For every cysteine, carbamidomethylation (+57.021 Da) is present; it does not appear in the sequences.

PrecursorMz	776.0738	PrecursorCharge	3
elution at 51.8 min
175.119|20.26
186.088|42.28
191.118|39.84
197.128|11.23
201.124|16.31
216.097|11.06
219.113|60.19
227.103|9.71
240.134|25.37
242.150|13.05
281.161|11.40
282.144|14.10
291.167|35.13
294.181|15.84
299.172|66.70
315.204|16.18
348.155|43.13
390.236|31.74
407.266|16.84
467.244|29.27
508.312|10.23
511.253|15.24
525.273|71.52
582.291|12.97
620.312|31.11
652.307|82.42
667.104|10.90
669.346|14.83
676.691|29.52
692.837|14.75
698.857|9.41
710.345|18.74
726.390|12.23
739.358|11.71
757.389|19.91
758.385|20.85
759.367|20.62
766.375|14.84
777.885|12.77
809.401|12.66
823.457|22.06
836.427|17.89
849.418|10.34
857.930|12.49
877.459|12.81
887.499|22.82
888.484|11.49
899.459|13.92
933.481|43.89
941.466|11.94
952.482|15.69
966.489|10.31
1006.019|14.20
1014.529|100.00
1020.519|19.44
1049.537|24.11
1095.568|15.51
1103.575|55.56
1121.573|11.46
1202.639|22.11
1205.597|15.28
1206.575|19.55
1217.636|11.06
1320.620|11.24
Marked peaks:
| m/z | ion |
|---|---|
| 186.088 | b2 |
| 201.124 | y2-NH3 |
| 240.134 | int APA |
| 281.161 | b3-H2O |
| 282.144 | b3-NH3 |
| 294.181 | int PPV |
| 299.172 | b3 |
| 315.204 | y3 |
| 407.266 | int LPPV |
| 467.244 | y9++ |
| 508.312 | int PPVLT |
| 652.307 | y13-NH3++ |
| 676.691 | y20+++ |
| 710.345 | y14++ |
| 836.427 | y8 |
| 933.481 | y9 |
| 1006.019 | y20-NH3++ |
| 1014.529 | y20++ |
| 1020.519 | y10 |
| 1205.597 | y12 |
| 1320.620 | y13 |
Putative peptide: NALPPVLTTVN[Deamidated]GQSPPEHSAPAK, probability 0.80; alternatively NALPPVLTTVNGQ[Deamidated]SPPEHSAPAK, probability 0.05
Protein: La-related protein 1 (LARP1, Q6PKG0) | Residues: 130-152 | Observed mass: 2325.200 Da

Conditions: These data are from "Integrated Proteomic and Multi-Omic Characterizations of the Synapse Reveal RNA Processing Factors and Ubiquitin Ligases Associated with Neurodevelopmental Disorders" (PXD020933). The study covers Homo sapiens and Mus musculus. Recorded for this sample: strain: hiPSC-derived induced neurons; material: induced neurons; time: 3 weeks; extract: postsynaptic density fraction. Protease: trypsin. Fragment spectra were generated by HCD and measured on Q Exactive.